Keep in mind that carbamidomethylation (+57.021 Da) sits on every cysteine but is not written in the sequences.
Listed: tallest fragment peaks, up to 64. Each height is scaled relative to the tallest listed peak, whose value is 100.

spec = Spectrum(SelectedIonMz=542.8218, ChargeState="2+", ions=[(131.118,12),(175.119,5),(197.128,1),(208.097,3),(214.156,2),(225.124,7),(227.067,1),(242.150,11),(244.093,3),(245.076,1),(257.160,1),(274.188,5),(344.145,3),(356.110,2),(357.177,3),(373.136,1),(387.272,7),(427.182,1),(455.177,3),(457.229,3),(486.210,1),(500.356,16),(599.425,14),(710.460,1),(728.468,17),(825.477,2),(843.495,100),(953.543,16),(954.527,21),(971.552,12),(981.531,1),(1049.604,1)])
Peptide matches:
1. LQDEVLIVR: high, 99%
Calculated monoisotopic mass: 1083.6288 Da
Error: +0.2 ppm
Explained intensity: 91%
Backbone bonds with an ion: 8 of 8
Protein match: Protein nessun dorma (LOC113493434, A0A7E5VFZ7)
Organism: Trichoplusia ni
Neutral mass: 1083.629 Da
Peak labels:
- 175.119: y1+
- 214.156: a2+
- 225.124: b2-NH3+
- 227.067: internal DE-H2O
- 242.150: b2+
- 244.093: internal QD
- 245.076: internal DE
- 257.160: y2-NH3+
- 274.188: y2+
- 344.145: internal DEV
- 357.177: b3+
- 373.136: internal QDE
- 387.272: y3+
- 457.229: internal DEVL
- 500.356: y4+
- 599.425: y5+
- 710.460: y6-H2O+
- 728.468: y6+
- 825.477: y7-H2O+
- 843.495: y7+
- 953.543: y8-H2O+
- 954.527: y8-NH3+
- 971.552: y8+

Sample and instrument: Species listed for the study: Spodoptera frugiperda and Trichoplusia ni. Sample details: strain: High Five; material: cells; extract: tryptic peptides, high pH reversed-phase prefractionated; method: MaxQuant Andromeda peak list, HCD FTMS. The peptides result from digestion with trypsin. Note that fragments of known charge are reported as if singly charged.